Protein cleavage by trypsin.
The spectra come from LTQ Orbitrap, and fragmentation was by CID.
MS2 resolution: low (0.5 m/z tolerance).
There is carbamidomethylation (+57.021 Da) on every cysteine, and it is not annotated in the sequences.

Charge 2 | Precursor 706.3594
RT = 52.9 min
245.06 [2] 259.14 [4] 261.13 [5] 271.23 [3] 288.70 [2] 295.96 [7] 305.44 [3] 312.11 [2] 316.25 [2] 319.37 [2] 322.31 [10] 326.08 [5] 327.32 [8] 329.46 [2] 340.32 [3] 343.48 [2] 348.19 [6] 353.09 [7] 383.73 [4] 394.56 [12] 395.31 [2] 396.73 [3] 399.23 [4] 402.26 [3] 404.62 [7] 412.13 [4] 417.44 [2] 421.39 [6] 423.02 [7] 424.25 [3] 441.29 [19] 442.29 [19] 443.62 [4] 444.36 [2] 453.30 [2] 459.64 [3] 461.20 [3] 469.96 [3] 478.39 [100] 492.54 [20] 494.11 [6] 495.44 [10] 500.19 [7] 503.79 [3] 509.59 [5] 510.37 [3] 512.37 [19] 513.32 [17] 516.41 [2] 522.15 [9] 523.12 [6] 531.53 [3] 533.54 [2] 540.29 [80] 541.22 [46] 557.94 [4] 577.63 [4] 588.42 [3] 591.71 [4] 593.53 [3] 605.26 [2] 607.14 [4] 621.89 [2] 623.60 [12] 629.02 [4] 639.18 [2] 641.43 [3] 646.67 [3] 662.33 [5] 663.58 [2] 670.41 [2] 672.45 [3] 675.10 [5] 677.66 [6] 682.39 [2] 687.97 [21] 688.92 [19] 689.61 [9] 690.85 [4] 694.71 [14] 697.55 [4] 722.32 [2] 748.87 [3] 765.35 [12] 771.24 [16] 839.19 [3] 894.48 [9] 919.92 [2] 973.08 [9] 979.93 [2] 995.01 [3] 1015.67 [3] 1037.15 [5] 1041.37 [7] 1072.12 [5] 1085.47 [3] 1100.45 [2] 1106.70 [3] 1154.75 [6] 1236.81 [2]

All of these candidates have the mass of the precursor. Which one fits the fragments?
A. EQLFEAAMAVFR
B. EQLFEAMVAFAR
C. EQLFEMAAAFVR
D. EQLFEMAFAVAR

It's A: EQLFEAAMAVFR. The b and y ion matches total 12 for A, 7 for B, 9 for C and 6 for D.

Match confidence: firm
Peak labels: y2 at 322.31 | a3 at 343.48 | y3 at 421.39 | y4 at 492.54 | y9-H2O^2 at 512.37 | y5 at 623.60 | y6 at 694.71 | y7 at 765.35 | y8 at 894.48 | y10 at 1154.75